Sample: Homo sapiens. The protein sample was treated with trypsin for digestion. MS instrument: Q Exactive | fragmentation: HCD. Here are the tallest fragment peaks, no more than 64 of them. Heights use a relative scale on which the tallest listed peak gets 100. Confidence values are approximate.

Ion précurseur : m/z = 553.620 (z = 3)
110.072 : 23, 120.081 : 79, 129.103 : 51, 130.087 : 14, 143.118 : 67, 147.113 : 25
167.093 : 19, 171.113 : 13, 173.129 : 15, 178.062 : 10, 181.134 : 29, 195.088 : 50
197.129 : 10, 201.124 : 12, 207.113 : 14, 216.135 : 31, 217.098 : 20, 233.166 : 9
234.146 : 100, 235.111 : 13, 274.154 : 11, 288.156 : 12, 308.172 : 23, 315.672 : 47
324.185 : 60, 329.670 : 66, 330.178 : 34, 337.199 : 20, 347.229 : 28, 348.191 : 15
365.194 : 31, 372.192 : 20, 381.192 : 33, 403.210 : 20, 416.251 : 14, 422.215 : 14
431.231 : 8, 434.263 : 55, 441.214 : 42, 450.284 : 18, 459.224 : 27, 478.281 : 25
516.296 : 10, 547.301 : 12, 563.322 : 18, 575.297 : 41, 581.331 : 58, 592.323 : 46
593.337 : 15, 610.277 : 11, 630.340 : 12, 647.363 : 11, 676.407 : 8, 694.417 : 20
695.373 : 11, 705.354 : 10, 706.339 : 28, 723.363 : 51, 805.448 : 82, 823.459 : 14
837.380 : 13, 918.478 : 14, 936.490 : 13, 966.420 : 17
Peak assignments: y(1) = 147.113 | y(2) = 234.146 | y(3) = 347.229 | y(4) = 434.263 | y(5) = 581.331 | y(6) = 694.417 | y(7) = 805.448 | y(8) = 936.490 | b(2) = 171.113 | b(4) = 365.194 | b(5) = 478.281 | b(6) = 592.323 | b(7) = 723.363 | y(1)-H2O = 129.103 | y(1)-NH3 = 130.087 | y(2)-H2O = 216.135 | y(4)-H2O = 416.251 | y(5)-H2O = 563.322 | y(6)-H2O = 676.407 | y(8)-H2O = 918.478 | b(6)-NH3 = 575.297 | b(7)-H2O = 705.354 | b(7)-NH3 = 706.339 | b(8)-NH3 = 837.380 | a(2) = 143.118 | a(4) = 337.199 | a(5) = 450.284 | a(7) = 695.373 | int. GH-CO = 167.093 | int. SI-CO = 173.129 | int. GH = 195.088 | int. SI = 201.124 | int. SIS = 288.156 | int. LGH = 308.172 | int. LFS = 348.191 | int. E(-h2o)LF = 372.192 | int. GHIN = 422.215 | int. E(-h2o)LFS = 459.224 | imm H = 110.072 | imm F = 120.081
Plausible peptides:
  GLGHINMME(-h2o)LFSISK | highly likely, 85%
Modifications: dehydration on E9
Molecular formula: C74H119N19O20S2
Explained intensity: 70%
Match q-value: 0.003
Organism: Homo sapiens
Order taken from the database: G1-L2, G3-H4